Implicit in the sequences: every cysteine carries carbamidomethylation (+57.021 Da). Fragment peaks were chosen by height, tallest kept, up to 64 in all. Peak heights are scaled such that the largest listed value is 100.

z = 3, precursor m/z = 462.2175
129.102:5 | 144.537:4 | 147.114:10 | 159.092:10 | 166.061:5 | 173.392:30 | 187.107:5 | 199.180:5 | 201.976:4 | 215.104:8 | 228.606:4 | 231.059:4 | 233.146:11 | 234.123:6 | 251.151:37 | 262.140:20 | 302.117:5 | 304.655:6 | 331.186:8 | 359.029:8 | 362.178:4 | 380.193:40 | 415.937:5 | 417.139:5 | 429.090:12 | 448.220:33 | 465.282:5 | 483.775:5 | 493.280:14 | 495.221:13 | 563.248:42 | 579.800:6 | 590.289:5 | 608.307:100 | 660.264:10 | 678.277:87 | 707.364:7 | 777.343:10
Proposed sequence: LHEIDVDDWDK
Estimated probability: 99%
Not ruled out: n/a
Monoisotopic mass: 1383.6307 Da | Precursor mass error: +0.0 ppm | Explained intensity: 81% | Cleavages seen: 9 of 10 | Source protein: 3-oxoacyl-[acyl-carrier-protein] reductase FabG (fabG2, A0A0D8FW55) | Position in protein: 102-112 | Precursor neutral mass: 1383.631 Da | Order not fixed by the main ion series: L1-H2
Peak annotations:
129.102:5 <y1-H2O> | 144.537:4 <?> | 147.114:10 <y1> | 159.092:10 <immonium W> | 166.061:5 <?> | 173.392:30 <?> | 187.107:5 <internal DV-CO> | 199.180:5 <?> | 201.976:4 <?> | 215.104:8 <internal DV> | 228.606:4 <?> | 231.059:4 <internal DD> | 233.146:11 <?> | 234.123:6 <?> | 251.151:37 <b2> | 262.140:20 <y2> | 302.117:5 <internal DW> | 304.655:6 <b5²⁺> | 331.186:8 <?> | 359.029:8 <?> | 362.178:4 <b3-H2O> | 380.193:40 <b3> | 415.937:5 <?> | 417.139:5 <internal DDW> | 429.090:12 <?> | 448.220:33 <y3> | 465.282:5 <a4> | 483.775:5 <?> | 493.280:14 <b4> | 495.221:13 <internal HEID> | 563.248:42 <y4> | 579.800:6 <?> | 590.289:5 <b5-H2O> | 608.307:100 <b5> | 660.264:10 <y5-H2O> | 678.277:87 <y5> | 707.364:7 <b6> | 777.343:10 <y6>

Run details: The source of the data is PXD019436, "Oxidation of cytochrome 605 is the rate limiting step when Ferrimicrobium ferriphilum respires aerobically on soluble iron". The sample comes from Ferrimicrobium acidiphilum DSM 19497. Sample details: run type: fraction series; strain: DSM 19497; material: cells; fraction: basic reverse phase fraction 04. Proteins were proteolysed with trypsin. Instrument: Orbitrap Fusion, HCD.